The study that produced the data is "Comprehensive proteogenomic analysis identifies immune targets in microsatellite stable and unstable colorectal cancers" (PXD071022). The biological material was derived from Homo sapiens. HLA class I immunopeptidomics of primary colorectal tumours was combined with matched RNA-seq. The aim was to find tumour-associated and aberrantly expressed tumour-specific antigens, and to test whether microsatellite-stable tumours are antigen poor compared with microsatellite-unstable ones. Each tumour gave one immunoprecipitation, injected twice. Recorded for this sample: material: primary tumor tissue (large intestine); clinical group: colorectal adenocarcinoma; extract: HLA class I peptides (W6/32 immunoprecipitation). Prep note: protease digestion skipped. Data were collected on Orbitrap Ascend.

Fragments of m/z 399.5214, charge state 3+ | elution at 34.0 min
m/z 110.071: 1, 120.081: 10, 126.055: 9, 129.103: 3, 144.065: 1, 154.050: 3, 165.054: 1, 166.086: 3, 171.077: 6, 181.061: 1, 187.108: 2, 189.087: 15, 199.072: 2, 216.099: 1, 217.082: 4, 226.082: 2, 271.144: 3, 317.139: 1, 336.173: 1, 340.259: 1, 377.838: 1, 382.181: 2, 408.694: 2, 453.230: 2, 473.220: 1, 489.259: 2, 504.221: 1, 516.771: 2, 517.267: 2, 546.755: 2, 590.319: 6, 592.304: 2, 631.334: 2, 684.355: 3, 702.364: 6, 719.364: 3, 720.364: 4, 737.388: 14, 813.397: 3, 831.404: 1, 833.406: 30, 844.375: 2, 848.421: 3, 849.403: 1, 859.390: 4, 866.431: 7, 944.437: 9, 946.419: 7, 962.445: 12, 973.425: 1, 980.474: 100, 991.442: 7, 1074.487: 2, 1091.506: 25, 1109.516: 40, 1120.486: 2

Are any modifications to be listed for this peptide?
None.

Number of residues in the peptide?
Length: 9 residues.

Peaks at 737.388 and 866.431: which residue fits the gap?
Taking the difference yields 129.043, in agreement with glutamate (E), residue mass 129.043.

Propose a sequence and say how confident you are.
SENEQRRMF
Probability: 0.99

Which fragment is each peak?
y1: 166.09
y3: 453.23
y5: 737.39
y6: 866.43
y7: 980.47
y8: 1109.52
b2: 217.08
y4-NH3: 592.30
y5-NH3: 720.36
y6-H2O: 848.42
y6-NH3: 849.40
y8-H2O: 1091.51
b2-H2O: 199.07
a2: 189.09
Imm-F: 120.08